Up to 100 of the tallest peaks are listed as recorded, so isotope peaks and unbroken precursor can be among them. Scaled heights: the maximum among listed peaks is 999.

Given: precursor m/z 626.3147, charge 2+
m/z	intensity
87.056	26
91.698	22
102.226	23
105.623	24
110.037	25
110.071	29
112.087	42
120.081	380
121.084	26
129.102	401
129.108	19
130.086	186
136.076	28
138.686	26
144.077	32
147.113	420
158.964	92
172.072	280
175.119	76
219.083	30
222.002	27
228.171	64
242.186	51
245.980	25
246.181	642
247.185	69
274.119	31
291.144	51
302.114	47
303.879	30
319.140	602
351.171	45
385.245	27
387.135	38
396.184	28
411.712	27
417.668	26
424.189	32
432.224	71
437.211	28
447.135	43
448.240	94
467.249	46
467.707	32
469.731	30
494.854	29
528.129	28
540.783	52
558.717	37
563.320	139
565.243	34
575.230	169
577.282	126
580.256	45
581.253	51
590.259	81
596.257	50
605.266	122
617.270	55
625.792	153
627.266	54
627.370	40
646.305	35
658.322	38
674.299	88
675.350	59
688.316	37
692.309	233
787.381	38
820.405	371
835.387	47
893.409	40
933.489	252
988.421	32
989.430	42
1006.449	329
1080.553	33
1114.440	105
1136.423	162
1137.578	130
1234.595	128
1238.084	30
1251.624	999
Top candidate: NGFIKDESDVK
P(correct): 99%
PTMs: none; Calculated mass: 1250.6143 Da; Error: +0.5 ppm; Explained intensity: 71%; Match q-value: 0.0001; Taxon: Candidatus Nitrosocaldus; Neutral mass: 1250.615 Da
Annotation:
precursor: 1251.62
y2: 246.18
b3: 319.14
y1: 147.11
y1-H2O: 129.10
imm(F): 120.08
y7: 820.41
b9: 1006.45
b2: 172.07
y8: 933.49
y6: 692.31
y1-NH3: 130.09
y10: 1137.58
y5: 577.28
y4: 448.24
y6-H2O: 674.30
b4: 432.22
y2 M+1: 247.19
y2-H2O: 228.17
b6: 675.35
y9++: 540.78
IK internal: 242.19
a3: 291.14
b3-NH3: 302.11
y8++: 467.25
DESD internal: 447.14
b9-NH3: 989.43
b6-NH3: 658.32
y9: 1080.55
a2: 144.08
b8-H2O++: 437.21
imm(F) M+1: 121.08
a1: 87.06

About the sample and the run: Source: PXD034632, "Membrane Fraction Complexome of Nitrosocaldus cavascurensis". The sample was taken from Candidatus Nitrosocaldus cavascurensis. Sample details: material: cell membrane fraction; medium: freshwater medium with 1 mM ammonium chloride and 1 mM pyruvate; setting: bioreactor batch culture at 68 °C, pH 7.0; extract: n-dodecyl-beta-D-maltoside solubilized membrane proteins, blue-native PAGE gel bands. The digest was prepared with trypsin. Note that the instrument was Q Exactive HF. Fragment m/z values are singly charged equivalents where a charge could be assigned, and as recorded otherwise.